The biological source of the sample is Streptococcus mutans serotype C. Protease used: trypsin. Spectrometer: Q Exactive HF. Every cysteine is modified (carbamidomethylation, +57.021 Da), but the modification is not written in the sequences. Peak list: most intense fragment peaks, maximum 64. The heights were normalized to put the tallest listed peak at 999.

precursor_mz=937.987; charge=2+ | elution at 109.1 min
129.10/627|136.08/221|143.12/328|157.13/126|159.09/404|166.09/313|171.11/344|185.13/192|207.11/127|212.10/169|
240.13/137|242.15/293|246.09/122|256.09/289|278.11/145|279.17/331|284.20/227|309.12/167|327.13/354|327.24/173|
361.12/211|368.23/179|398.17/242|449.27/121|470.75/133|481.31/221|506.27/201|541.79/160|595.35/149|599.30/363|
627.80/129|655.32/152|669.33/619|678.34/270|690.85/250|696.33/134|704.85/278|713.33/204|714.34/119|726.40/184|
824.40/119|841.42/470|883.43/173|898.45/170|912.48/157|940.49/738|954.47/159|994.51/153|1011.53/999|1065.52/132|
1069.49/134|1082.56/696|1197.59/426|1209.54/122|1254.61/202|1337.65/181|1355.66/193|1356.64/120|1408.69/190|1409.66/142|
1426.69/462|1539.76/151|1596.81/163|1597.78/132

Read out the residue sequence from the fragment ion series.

The precursor has m/z 937.987 and charge 2+, which gives a neutral mass of 1873.959 Da.

y series | from C-terminus | start H2O + H+ (19.018):
y1 166.09: +147.07 = F
y2 279.17: +113.08 = L/I
y4 449.27: +170.10 = possibly A + V, or G + L/I
Remainder from the last y ion to MH+: 1425.70 = an unread stretch

b series (read from the N-terminus; start 1.007, a proton):
b? 368.23: +367.22 = an unread stretch
b? 481.31: +113.08 = L/I
b? 595.35: +114.04 = N
b? 726.40: +131.05 = M
b? 841.42: +115.02 = D
b? 940.49: +99.07 = V
b? 1011.53: +71.04 = A
b? 1082.56: +71.03 = A
b? 1197.59: +115.03 = D
b? 1254.61: +57.02 = G
b? 1355.66: +101.05 = T
b? 1426.69: +71.03 = A
b? 1539.76: +113.07 = L/I
What is left from the last b ion to MH+ less water: 317.20 = an unread stretch

From b 1539.76, y 279.17 and the neutral mass: 57.04 = G

These steps get as far as <gap 367.22>LNMDVAADGTALGLF, leaving the gaps open. Leu and Ile weigh the same, so both are written L.

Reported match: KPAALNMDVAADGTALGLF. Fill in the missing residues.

367.22: KPAA, 367.222 by calculation
Calculated mass 1873.961 Da; observed 1873.959 Da.

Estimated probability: 99%
Fragment assignments:
y1 166.09
y2 279.17
y4 449.27
b4 368.23
b5 481.31
b6 595.35
b7 726.40
b8 841.42
b9 940.49
b9++ 470.75
b10 1011.53
b10++ 506.27
b11 1082.56
b11++ 541.79
b12 1197.59
b12++ 599.30
b13 1254.61
b13++ 627.80
b14 1355.66
b14++ 678.34
b15 1426.69
b16 1539.76
b17 1596.81
b8-NH3 824.40
b10-NH3 994.51
b14-H2O 1337.65
b14-H2O++ 669.33
b15-H2O 1408.69
b15-NH3 1409.66
b15-H2O++ 704.85
internal VA-CO 143.12
internal AL-CO 157.13
internal VA 171.11
internal AL 185.13
internal PAA 240.13
internal VAA 242.15
internal NM 246.09
internal LGL 284.20
internal NMD 361.12